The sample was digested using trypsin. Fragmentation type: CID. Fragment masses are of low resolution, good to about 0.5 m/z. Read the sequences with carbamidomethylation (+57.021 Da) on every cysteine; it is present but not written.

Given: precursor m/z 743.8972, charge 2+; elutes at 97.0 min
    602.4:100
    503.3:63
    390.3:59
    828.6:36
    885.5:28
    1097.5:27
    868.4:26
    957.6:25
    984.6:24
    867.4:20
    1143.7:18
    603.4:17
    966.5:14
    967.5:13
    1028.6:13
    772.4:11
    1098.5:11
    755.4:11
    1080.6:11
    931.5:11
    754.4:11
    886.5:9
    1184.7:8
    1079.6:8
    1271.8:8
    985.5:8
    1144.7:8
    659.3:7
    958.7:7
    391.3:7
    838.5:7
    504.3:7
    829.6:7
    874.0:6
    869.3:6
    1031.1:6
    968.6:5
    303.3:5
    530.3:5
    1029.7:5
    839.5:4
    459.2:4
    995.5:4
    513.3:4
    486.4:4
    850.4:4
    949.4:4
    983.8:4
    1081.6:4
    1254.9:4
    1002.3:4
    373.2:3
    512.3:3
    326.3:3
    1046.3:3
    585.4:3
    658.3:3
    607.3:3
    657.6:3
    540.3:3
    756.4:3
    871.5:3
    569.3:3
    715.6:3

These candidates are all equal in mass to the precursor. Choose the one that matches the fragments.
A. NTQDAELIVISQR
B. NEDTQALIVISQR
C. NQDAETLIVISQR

A

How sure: 99%
Explained peaks: y(2) at 303.3; b(3)-H2O at 326.3; y(3)-NH3 at 373.2; y(3) at 390.3; y(3) iso1 at 391.3; b(4) at 459.2; y(4)-NH3 at 486.4; y(4) at 503.3; y(4) iso1 at 504.3; b(5)-H2O at 512.3; b(5)-NH3 at 513.3; b(5) at 530.3; y(5)-NH3 at 585.4; y(5) at 602.4; y(5) iso1 at 603.4; b(6) at 659.3; y(6) at 715.6; b(7)-H2O at 754.4; b(7)-NH3 at 755.4; b(7)-NH3 iso1 at 756.4; b(7) at 772.4; y(7) at 828.6; y(7) iso1 at 829.6; b(8)-H2O at 867.4; b(8)-NH3 at 868.4; b(8)-NH3 iso1 at 869.3; b(8) at 885.5; b(8) iso1 at 886.5; y(8) at 957.6; y(8) iso1 at 958.7; b(9)-H2O at 966.5; b(9) at 984.6; b(9) iso1 at 985.5; y(9) at 1028.6; y(9) iso1 at 1029.7; b(10)-H2O at 1079.6; b(10)-NH3 at 1080.6; b(10)-NH3 iso1 at 1081.6; b(10) at 1097.5; b(10) iso1 at 1098.5; y(10) at 1143.7; y(10) iso1 at 1144.7; b(11) at 1184.7; y(11) at 1271.8